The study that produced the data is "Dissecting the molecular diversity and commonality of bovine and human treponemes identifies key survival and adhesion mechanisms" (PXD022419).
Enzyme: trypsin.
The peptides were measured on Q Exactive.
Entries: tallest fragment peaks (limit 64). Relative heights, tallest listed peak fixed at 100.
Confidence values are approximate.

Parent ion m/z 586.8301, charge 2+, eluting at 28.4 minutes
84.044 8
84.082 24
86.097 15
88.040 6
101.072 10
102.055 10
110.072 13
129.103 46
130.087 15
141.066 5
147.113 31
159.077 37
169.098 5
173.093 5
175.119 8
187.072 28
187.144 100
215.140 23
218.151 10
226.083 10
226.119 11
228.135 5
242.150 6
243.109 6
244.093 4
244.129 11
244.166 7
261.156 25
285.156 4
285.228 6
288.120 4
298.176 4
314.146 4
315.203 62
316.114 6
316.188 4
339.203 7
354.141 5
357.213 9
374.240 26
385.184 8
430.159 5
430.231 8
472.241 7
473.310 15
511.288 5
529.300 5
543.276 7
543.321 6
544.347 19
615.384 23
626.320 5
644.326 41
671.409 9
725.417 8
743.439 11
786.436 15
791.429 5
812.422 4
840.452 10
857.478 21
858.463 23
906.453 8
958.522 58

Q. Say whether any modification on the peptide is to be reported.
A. No.

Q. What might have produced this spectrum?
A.
1. TLTADKLDPAK - 0.99

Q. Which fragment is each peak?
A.
m/z 84.082: imm(K-17)
m/z 86.097: imm(L/I)
m/z 88.040: imm(D)
m/z 129.103: y1-18
m/z 130.087: y1-17
m/z 147.113: y1
m/z 169.098: PA internal
m/z 173.093: TA internal
m/z 187.144: a2
m/z 215.140: b2
m/z 218.151: y2
m/z 244.129: DK internal
m/z 288.120: TAD internal
m/z 298.176: b3-18
m/z 315.203: y3
m/z 316.188: b3
m/z 357.213: DKL internal
m/z 430.231: y4
m/z 472.241: DKLD internal
m/z 543.321: y5
m/z 671.409: y6
m/z 725.417: b7-18
m/z 743.439: b7
m/z 786.436: y7
m/z 840.452: b8-18
m/z 857.478: y8
m/z 858.463: b8
m/z 958.522: y9
Likely also present: DAENQAAVLNK (2+), giving b2 187.072, y2 261.156, b3 316.114, y3 374.240, b4 430.159, y4 473.310, y5 544.347, y6 615.384